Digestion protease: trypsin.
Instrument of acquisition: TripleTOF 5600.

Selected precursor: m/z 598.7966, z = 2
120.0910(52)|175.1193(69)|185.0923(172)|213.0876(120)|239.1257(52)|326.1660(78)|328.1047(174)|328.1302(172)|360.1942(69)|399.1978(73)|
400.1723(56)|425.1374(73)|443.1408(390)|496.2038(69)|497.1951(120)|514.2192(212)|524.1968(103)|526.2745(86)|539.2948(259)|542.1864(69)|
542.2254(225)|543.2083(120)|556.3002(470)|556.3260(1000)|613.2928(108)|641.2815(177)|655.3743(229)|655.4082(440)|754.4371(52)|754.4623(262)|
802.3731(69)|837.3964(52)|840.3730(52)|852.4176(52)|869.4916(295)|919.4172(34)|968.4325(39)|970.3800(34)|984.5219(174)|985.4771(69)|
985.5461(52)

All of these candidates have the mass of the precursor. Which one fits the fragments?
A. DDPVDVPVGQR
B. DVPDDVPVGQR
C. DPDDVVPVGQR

Option: C; peptide: DPDDVVPVGQR. Tally of matched b and y ions: 6 for A, 5 for B and 10 for C.

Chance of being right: 99%
Peak identities:
175.1193	y1
360.1942	y3
556.3260	y5
754.4623	y7
869.4916	y8
984.5219	y9
213.0876	b2
443.1408	b4
641.2815	b6
837.3964	b8
539.2948	y5-NH3
425.1374	b4-H2O
524.1968	b5-H2O
185.0923	a2